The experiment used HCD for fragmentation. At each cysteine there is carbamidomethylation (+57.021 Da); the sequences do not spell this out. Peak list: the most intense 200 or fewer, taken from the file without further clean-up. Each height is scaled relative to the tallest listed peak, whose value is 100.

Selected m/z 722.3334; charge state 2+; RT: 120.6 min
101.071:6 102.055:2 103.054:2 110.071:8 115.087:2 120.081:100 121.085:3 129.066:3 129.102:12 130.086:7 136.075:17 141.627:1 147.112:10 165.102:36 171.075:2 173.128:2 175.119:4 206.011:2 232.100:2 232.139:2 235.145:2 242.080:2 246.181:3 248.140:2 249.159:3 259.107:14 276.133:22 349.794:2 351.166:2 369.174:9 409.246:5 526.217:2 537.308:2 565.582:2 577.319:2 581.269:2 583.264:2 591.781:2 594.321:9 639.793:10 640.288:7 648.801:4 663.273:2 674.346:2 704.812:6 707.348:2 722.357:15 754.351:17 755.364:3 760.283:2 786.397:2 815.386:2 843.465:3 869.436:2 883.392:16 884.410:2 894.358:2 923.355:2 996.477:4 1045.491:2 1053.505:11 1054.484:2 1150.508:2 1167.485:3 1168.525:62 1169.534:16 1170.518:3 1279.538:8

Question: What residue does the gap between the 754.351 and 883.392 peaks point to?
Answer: The residue mass of glutamate (E) is 129.043, which matches the gap of 129.041.

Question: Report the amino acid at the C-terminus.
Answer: Residue: lysine (K).

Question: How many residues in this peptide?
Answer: 13 amino acid residues.

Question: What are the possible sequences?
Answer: FQN[+0.9840]GIECGGAYVK
Confidence: 0.99

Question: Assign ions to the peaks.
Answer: imm. F = 120.08, y11 = 1168.53, b2 = 276.13, y7 = 754.35, imm. Y = 136.08, y8 = 883.39, y11 iso1 = 1169.53, b2-NH3 = 259.11, y1-H2O = 129.10, y10 = 1053.51, y12-H2O^2 = 639.79, y1 = 147.11, y6 = 594.32, b12-H2O = 1279.54, y1-NH3 = 130.09, imm. Q = 101.07, y3 = 409.25, y12^2 = 648.80, y9 = 996.48, y2 = 246.18, imm. F iso1 = 121.09, internal GA = 129.07, y11-H2O = 1150.51, a2 = 248.14, imm. E = 102.06